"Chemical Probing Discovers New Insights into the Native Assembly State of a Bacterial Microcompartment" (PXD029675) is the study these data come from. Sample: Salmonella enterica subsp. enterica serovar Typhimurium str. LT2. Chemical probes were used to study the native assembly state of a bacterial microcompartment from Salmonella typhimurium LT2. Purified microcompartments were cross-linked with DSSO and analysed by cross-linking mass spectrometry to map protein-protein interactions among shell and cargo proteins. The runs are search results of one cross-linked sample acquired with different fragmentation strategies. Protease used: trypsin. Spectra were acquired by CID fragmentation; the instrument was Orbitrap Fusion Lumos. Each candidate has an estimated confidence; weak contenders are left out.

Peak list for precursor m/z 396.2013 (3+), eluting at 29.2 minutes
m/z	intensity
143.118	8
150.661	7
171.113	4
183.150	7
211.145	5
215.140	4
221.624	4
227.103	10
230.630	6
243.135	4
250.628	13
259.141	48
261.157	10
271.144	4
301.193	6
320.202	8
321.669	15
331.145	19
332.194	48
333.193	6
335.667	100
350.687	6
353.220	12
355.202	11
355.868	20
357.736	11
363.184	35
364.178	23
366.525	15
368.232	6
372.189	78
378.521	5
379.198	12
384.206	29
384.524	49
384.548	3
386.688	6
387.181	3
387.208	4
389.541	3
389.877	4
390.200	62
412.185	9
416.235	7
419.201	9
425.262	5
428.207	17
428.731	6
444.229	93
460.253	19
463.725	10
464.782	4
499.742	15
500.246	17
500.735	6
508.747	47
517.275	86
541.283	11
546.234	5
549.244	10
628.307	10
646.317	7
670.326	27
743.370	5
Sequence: AVC[Carbamidomethyl]LPEGQANK, 0.99
PTMs: carbamidomethylation on C3
Elemental formula: C49H83N15O17S
Precursor error: +0.7 ppm
Neutral mass: 1185.582 Da
Order taken from the database: A1-V2, N10-K11
Assignments:
143.118,a2
171.113,b2
183.150,int. LP-28
211.145,int. LP
227.103,int. PE
230.630,y4(2+)
250.628,y5-17(2+)
259.141,y5(2+)
261.157,y2
331.145,b3
332.194,y3
363.184,y7-18(2+)
372.189,y7(2+)
390.200,parent-18(3+)
412.185,int. PEGQ
416.235,a4
428.731,y8(2+)
444.229,b4
460.253,y4
499.742,y9-18(2+)
500.246,y5-17
508.747,y9(2+)
517.275,y5
541.283,b5
628.307,y6-18
646.317,y6
670.326,b6
743.370,y7